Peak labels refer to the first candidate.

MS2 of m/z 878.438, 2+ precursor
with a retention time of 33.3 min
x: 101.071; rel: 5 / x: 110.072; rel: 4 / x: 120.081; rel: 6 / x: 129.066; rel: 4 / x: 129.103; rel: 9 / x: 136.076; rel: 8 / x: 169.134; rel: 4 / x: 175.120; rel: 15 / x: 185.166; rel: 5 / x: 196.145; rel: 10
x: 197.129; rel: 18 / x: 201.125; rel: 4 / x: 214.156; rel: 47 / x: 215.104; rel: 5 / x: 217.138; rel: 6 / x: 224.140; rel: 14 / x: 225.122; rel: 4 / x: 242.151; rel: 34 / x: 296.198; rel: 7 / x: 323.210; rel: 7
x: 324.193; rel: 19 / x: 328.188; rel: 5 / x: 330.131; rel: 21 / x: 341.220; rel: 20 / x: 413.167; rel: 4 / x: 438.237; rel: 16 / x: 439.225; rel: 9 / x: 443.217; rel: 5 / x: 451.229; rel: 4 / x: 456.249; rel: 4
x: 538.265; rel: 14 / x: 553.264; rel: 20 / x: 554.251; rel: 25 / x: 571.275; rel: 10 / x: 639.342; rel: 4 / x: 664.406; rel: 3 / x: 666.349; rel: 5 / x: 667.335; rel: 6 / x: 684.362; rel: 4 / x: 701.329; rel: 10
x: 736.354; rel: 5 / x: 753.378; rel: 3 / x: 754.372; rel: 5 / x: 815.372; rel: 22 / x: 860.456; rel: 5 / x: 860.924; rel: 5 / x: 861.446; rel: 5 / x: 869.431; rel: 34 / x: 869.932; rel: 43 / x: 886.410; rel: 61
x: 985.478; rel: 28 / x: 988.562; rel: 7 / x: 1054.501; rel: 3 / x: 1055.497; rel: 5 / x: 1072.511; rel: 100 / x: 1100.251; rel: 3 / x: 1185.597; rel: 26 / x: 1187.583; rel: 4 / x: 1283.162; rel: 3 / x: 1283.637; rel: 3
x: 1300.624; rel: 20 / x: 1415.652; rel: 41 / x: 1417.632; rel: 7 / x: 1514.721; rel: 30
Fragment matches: [(175.120, "y1"), (451.229, "y3"), (538.265, "y4"), (701.329, "y5"), (815.372, "y6"), (886.410, "y7"), (985.478, "y8"), (1072.511, "y9"), (1185.597, "y10"), (1300.624, "y11"), (1415.652, "y12"), (1514.721, "y13"), (242.151, "b2"), (341.220, "b3"), (456.249, "b4"), (571.275, "b5"), (684.362, "b6"), (1054.501, "y9-H2O"), (224.140, "b2-H2O"), (225.122, "b2-NH3"), (323.210, "b3-H2O"), (324.193, "b3-NH3"), (438.237, "b4-H2O"), (439.225, "b4-NH3"), (553.264, "b5-H2O"), (554.251, "b5-NH3"), (666.349, "b6-H2O"), (667.335, "b6-NH3"), (753.378, "b7-H2O"), (754.372, "b7-NH3"), (101.071, "a1"), (214.156, "a2"), (869.431, "precursor-H2O^2+"), (201.125, "int. IS"), (215.104, "int. VD"), (328.188, "int. LVD"), (330.131, "int. VDD"), (443.217, "int. LVDD"), (120.081, "immonium F"), (136.076, "immonium Y"), (869.932, "precursor-H2O^2+ isotope")]
Proposed sequence: QLVDDISVANYSFER (99%)
Elemental formula: C77H118N20O27
Theoretical neutral mass: 1754.8475 Da
Share of listed intensity explained: 85%
Backbone bonds with an ion: 12 of 14
Protein: Peptidase, M16 family (DVU_1430, Q72C54)
Protein's organism: Nitratidesulfovibrio vulgaris
Measured neutral mass: 1754.861 Da

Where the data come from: The study's record names Nitratidesulfovibrio vulgaris str. Hildenborough and Methanococcus maripaludis S2. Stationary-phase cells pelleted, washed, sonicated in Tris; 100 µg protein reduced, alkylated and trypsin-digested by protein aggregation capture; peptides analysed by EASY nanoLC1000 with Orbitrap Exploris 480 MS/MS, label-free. Recorded for this sample: material: whole cells; medium: CCMA medium, anaerobic, 37 °C; time: stationary phase. Peptides were produced with trypsin as the protease. Instrument used: Orbitrap Exploris 480. Fragmentation used: HCD.